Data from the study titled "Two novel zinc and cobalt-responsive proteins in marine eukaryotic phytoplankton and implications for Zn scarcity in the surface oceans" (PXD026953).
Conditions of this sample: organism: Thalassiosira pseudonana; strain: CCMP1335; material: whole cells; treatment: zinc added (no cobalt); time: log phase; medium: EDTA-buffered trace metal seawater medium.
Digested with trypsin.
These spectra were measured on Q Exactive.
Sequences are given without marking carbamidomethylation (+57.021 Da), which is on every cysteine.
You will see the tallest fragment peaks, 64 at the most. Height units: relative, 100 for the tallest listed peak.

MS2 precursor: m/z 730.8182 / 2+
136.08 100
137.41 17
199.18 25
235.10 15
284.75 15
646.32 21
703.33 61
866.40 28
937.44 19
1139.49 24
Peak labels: 646.32 y6, 703.33 y7 +G, 866.40 y8 +Y, 937.44 y9 +A, 1139.49 y11 +SD, 235.10 int(AY), 136.08 imm(Y)
Matches:
* SAYSDAYGPTTGDR, probability 90%
Mods: none; Monoisotopic mass: 1459.6216 Da; Precursor error: +0.2 ppm; Share of listed intensity explained: 83%; From protein: Urease (URE, B8LCG0); Protein positions: 229-242; Observed mass: 1459.622 Da; Stretches of unproven order: S1-Y3, S4-D5, P9-R14